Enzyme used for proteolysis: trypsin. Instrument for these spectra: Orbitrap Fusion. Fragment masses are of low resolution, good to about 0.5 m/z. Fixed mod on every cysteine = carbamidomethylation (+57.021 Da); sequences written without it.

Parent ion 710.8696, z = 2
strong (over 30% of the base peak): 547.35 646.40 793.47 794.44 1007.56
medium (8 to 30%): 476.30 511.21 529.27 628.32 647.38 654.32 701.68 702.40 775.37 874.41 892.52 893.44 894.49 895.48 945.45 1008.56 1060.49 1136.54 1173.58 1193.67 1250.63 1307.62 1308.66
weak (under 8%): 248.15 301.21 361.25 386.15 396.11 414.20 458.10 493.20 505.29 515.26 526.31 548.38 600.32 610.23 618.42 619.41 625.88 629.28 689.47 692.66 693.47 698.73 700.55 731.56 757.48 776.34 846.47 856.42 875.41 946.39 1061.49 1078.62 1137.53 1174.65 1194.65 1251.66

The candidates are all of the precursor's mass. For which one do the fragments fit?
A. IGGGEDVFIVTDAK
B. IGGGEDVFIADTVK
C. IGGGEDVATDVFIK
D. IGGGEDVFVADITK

Which one? D, IGGGEDVFVADITK.

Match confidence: 0.99
Peak identities:
  248.15 y2
  361.25 y3
  386.15 a5
  396.11 b5-18
  414.20 b5
  476.30 y4
  511.21 b6-18
  529.27 b6
  547.35 y5
  548.38 y5 13C
  600.32 a7
  610.23 b7-18
  625.88 y12^2
  628.32 b7
  646.40 y6
  647.38 y6 13C
  654.32 y13^2
  701.68 precursor-18^2
  757.48 b8-18
  775.37 b8
  793.47 y7
  794.44 y7 13C
  846.47 a9
  856.42 b9-18
  874.41 b9
  892.52 y8
  893.44 y8 13C
  945.45 b10
  946.39 b10 13C
  1007.56 y9
  1008.56 y9 13C
  1060.49 b11
  1061.49 b11 13C
  1136.54 y10
  1137.53 y10 13C
  1173.58 b12
  1174.65 b12 13C
  1193.67 y11
  1194.65 y11 13C
  1250.63 y12
  1251.66 y12 13C
  1307.62 y13
  1308.66 y13 13C